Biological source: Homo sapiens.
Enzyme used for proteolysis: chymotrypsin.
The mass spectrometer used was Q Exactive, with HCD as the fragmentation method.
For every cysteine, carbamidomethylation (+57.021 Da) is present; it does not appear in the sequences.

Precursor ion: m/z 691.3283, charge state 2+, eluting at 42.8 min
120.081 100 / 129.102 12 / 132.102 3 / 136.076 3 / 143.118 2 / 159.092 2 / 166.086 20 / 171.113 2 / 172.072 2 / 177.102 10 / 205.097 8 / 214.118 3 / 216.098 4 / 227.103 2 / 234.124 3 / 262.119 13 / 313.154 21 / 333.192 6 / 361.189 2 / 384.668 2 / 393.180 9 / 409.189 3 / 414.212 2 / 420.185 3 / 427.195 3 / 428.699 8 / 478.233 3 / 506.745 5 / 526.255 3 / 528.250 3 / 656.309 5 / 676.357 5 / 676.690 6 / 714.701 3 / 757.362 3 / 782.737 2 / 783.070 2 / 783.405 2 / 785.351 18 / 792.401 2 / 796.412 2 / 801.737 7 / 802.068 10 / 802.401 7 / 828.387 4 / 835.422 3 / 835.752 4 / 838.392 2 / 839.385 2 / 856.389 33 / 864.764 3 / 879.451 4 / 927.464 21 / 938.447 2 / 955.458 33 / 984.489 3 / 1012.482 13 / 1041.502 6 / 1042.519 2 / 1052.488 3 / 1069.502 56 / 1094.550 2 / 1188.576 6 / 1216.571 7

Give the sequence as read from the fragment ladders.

Precursor: m/z 691.3283; charge: 2+; neutral mass: 1380.642 Da.

y series, reading in from the C-terminus, initial value water plus a proton (19.018):
y1 166.086: +147.068 = F
y2 313.154: +147.068 = F
y ion 427.195: +114.041 = tentatively N, or G + G
The gap from the last y ion to the whole peptide (MH+) is 954.45, which corresponds to a gap of unknown composition

b ions read from the N-terminal end; the starting point is a proton (1.007):
b ion 414.212: +413.205 = a gap of unknown composition
b ion 528.250: +114.038 = N
b ion 656.309: +128.059 = Q
b ion 785.351: +129.042 = E
b ion 856.389: +71.038 = A
b ion 955.458: +99.069 = V
b ion 1012.482: +57.024 = G
b ion 1069.502: +57.020 = G
b ion 1216.571: +147.069 = F
Interval from the last b ion to the full peptide (MH+ less H2O): 147.07 = F

Sequence with mass gaps: [gap 413.205]NQEAVGGFF.

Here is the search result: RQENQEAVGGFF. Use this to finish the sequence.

RQE weighs 413.202, for the gap of 413.205.
Total: 1380.642 Da calculated, 1380.642 Da from the precursor.

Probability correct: 99%
Peak annotations: imm. F at 120.08; b10+ at 1069.50; b7+ at 856.39; b8+ at 955.46; y2+ at 313.15; a8+ at 927.46; y1+ at 166.09; b6+ at 785.35; b9+ at 1012.48; int. GGF at 262.12; int. GF-CO at 177.10; b6++ at 393.18; int. GF at 205.10; b7++ at 428.70; b11+ at 1216.57; a11+ at 1188.58; a10+ at 1041.50; b5+ at 656.31; b9++ at 506.75; int. VGG at 214.12; b7-NH3++ at 420.19; y4+ at 427.20; b8++ at 478.23; a6+ at 757.36; b4+ at 528.25; a9+ at 984.49; y4-H2O+ at 409.19; b3+ at 414.21; int. AV-CO at 143.12; int. VGGF at 361.19; int. AV at 171.11; b6-NH3++ at 384.67